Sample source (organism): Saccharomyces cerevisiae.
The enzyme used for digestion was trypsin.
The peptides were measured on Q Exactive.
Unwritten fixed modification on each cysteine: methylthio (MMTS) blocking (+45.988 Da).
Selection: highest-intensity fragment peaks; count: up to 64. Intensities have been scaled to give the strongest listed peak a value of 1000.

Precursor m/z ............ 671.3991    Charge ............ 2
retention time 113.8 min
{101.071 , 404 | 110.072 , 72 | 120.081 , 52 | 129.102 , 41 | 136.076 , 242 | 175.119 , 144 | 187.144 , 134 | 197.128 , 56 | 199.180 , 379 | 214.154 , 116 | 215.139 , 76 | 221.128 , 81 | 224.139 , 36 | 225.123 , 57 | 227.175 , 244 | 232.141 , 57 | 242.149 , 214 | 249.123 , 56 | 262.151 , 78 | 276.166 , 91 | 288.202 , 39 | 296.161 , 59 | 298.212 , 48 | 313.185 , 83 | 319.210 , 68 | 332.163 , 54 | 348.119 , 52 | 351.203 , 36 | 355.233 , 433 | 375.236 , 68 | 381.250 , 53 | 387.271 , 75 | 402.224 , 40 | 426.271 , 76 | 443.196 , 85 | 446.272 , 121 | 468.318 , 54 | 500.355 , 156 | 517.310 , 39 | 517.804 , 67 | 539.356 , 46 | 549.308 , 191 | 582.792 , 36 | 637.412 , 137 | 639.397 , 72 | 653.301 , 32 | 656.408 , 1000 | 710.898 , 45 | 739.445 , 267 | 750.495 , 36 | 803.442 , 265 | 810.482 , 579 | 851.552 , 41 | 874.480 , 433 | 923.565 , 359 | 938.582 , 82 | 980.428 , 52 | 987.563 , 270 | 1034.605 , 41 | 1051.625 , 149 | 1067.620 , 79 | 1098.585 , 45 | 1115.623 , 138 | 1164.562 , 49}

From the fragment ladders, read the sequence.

Converting the precursor at m/z 671.3991 (2+) to neutral mass gives 1340.784 Da.

Reading from the C-terminal end, the y series starts at water plus a proton (19.018):
y1 175.119: +156.101 = R
y2 276.166: +101.047 = T
y3 375.236: +99.070 = V
y4 446.272: +71.036 = A
y6 656.408: +210.136 = a gap that may be L/I + P (this step gives no order)
y7 803.442: +147.034 = M(+15.99)
y8 874.480: +71.038 = A
y9 987.563: +113.083 = L/I
y10 1115.623: +128.060 = Q
From the last y ion to the whole peptide (MH+): 226.17 = a gap consistent with L/I + L/I

Start at 1.007 (a proton) and follow the b series from the N-terminus:
b2 227.175: +226.168 = a gap consistent with L/I + L/I
b3 355.233: +128.058 = Q
b4 468.318: +113.085 = L/I
b5 539.356: +71.038 = A

Result: [gap 226.168]QLAM[+15.9949][gap 210.136]AVTR, incomplete where a mass is shown. Any L could be I.

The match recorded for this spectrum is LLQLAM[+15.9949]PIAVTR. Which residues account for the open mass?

226.168 = LL (calculated 226.168)
210.136 = PI (calculated 210.137)
Total: 1340.785 Da calculated, 1340.784 Da from the precursor.

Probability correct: 0.99
Interpreted peaks: y1 (175.119); y2 (276.166); y3 (375.236); y4 (446.272); y6 (656.408); y7 (803.442); y7²⁺ (402.224); y8 (874.480); y9 (987.563); y10 (1115.623); b2 (227.175); b3 (355.233); b4 (468.318); b5 (539.356); y7-CH4SO (739.445); y8-CH4SO (810.482); y9-CH4SO (923.565); y10-CH4SO (1051.625); y10-NH3 (1098.585); y10-H2O²⁺ (549.308); a2 (199.180); p-CH4SO²⁺ (639.397); int LQ-CO (214.154); int LQ (242.149); int QLA (313.185); int LAM[+15.9949] (332.163); int PIAV (381.250); int LQLA (426.271); immonium Q (101.071)